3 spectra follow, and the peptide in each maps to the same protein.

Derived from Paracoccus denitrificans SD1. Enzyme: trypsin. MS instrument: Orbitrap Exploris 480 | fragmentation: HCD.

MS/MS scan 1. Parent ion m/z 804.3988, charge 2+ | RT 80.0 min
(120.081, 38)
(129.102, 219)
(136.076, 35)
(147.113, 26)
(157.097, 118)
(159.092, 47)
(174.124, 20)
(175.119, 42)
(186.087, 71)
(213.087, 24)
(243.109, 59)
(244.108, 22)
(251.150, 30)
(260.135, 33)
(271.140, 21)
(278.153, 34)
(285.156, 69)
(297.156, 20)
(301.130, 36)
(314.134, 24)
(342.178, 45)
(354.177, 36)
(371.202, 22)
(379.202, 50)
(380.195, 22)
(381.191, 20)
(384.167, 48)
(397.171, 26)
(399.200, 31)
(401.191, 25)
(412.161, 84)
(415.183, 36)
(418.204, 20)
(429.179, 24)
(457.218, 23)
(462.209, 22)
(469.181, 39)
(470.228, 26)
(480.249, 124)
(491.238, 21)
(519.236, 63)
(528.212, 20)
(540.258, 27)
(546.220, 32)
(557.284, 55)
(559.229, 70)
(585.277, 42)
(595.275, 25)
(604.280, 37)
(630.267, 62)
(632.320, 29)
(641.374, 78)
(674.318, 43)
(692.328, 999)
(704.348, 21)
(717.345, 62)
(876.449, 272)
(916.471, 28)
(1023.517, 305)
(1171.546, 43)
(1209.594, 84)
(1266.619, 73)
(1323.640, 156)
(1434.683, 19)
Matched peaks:
| m/z | ion |
|---|---|
| 147.113 | y1 +K |
| 278.153 | y2 +M |
| 379.202 | y3 +T |
| 480.249 | y4 +T |
| 595.275 | y5 +D |
| 692.328 | y6 +P |
| 876.449 | y8 +AI |
| 1023.517 | y9 +F |
| 1209.594 | y10 +W |
| 1266.619 | y11 +G |
| 1323.640 | y12 +G |
| 157.097 | b2 +GV |
| 285.156 | b3 +Q |
| 342.178 | b4 +G |
| 399.200 | b5 +G |
| 585.277 | b6 +W |
| 916.471 | b9 +FAI |
| 674.318 | y6-H2O |
| 1434.683 | y13-NH3 |
| 717.345 | y13-H2O^2+ |
| 381.191 | b5-H2O |
| 129.102 | a2 |
| 371.202 | a5 |
| 557.284 | a6 |
| 186.087 | internal QG |
| 213.087 | internal PD |
| 243.109 | internal QGG |
| 244.108 | internal GW |
| 301.130 | internal GGW |
| 314.134 | internal PDT |
| 415.183 | internal PDTT |
| 546.220 | internal PDTTM |
| 120.081 | F immonium |
| 159.092 | W immonium |
Hits:
1. GVQGGWFAIPDTTMK	0.99

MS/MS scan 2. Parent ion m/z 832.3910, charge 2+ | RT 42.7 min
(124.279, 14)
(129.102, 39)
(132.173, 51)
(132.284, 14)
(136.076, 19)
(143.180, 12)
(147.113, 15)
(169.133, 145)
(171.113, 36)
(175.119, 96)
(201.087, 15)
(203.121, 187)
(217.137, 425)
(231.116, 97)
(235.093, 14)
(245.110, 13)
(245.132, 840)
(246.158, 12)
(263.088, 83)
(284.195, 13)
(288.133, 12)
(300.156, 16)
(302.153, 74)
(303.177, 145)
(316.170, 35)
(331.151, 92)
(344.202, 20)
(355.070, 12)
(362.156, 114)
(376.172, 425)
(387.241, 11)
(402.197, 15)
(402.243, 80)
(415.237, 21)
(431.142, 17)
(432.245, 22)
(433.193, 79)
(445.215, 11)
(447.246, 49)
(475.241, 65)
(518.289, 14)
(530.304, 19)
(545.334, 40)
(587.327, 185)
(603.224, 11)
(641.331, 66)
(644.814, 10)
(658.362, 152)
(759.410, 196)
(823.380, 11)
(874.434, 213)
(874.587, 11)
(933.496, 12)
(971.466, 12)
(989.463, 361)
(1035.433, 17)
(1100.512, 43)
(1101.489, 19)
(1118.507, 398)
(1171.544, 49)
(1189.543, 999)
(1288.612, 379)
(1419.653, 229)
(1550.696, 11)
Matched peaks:
| m/z | ion |
|---|---|
| 175.119 | y1 +R |
| 246.158 | y2 +A |
| 303.177 | y3 +G |
| 402.243 | y4 +V |
| 530.304 | y5 +Q |
| 587.327 | y6 +G |
| 658.362 | y7 +A |
| 759.410 | y8 +T |
| 874.434 | y9 +D |
| 989.463 | y10 +D |
| 1118.507 | y11 +E |
| 1189.543 | y12 +A |
| 1288.612 | y13 +V |
| 644.814 | y13^2+ |
| 1419.653 | y14 +M |
| 1550.696 | y15 +M |
| 245.132 | b2 +IM |
| 376.172 | b3 +M |
| 475.241 | b4 +V |
| 641.331 | y7-NH3 |
| 1101.489 | y11-NH3 |
| 1171.544 | y12-H2O |
| 217.137 | a2 |
| 447.246 | a4 |
| 823.380 | precursor-H2O^2+ |
| 171.113 | internal VA |
| 201.087 | internal AE |
| 203.121 | internal MV-CO |
| 231.116 | internal MV |
| 235.093 | internal MM-CO |
| 263.088 | internal MM |
| 300.156 | internal VAE |
| 302.153 | internal MVA |
| 362.156 | internal MMV |
| 431.142 | internal AEDD |
| 433.193 | internal MMVA |
Hits:
1. IMMVAEDDTAGQVGAR	0.99

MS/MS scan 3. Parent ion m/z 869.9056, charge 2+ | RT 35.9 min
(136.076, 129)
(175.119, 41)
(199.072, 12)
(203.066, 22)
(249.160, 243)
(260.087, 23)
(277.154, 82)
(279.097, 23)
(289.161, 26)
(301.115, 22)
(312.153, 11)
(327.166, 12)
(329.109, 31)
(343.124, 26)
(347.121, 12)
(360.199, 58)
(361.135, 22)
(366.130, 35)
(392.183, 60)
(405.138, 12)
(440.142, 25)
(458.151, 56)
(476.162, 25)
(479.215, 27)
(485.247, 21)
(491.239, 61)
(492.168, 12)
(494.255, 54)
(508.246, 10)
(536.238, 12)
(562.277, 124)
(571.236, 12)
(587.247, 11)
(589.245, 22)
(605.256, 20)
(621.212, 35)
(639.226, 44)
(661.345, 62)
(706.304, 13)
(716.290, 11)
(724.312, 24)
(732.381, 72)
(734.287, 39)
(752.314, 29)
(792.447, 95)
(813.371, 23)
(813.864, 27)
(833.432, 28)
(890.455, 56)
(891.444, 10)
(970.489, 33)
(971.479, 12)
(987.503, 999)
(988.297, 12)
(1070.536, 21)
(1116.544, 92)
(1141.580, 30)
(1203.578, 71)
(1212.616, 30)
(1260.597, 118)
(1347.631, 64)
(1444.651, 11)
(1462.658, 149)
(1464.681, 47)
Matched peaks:
| m/z | ion |
|---|---|
| 175.119 | y1 +R |
| 289.161 | y2 +N |
| 360.199 | y3 +A |
| 491.239 | y4 +M |
| 562.277 | y5 +A |
| 661.345 | y6 +V |
| 732.381 | y7 +A |
| 833.432 | y8 +T |
| 890.455 | y9 +G |
| 987.503 | y10 +P |
| 494.255 | y10^2+ |
| 1116.544 | y11 +E |
| 1203.578 | y12 +S |
| 1260.597 | y13 +G |
| 1347.631 | y14 +S |
| 1462.658 | y15 +D |
| 813.371 | y16^2+ +Y |
| 277.154 | b2 +IY |
| 392.183 | b3 +D |
| 479.215 | b4 +S |
| 536.238 | b5 +G |
| 752.314 | b7 +SE |
| 970.489 | y10-NH3 |
| 485.247 | y10-H2O^2+ |
| 1444.651 | y15-H2O |
| 605.256 | b6-H2O |
| 249.160 | a2 |
| 724.312 | a7 |
| 203.066 | internal DS |
| 260.087 | internal DSG |
| 279.097 | internal YD |
| 327.166 | internal PGTA |
| 347.121 | internal DSGS |
| 361.135 | internal SGSE |
| 366.130 | internal YDS |
| 136.076 | Y immonium |
Hits:
1. IYDSGSEPGTAVAMANR	0.99

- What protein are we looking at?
  Amino acid/amide ABC transporter substrate-binding protein, HAAT family (Pden_3957, A1B929).

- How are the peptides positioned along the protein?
  IYDSGSEPGTAVAMANR (96-112), IMMVAEDDTAGQVGAR (184-199), GVQGGWFAIPDTTMK (290-304).

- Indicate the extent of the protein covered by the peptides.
  The sequence coverage is 48 of 400 residues, equal to 12%.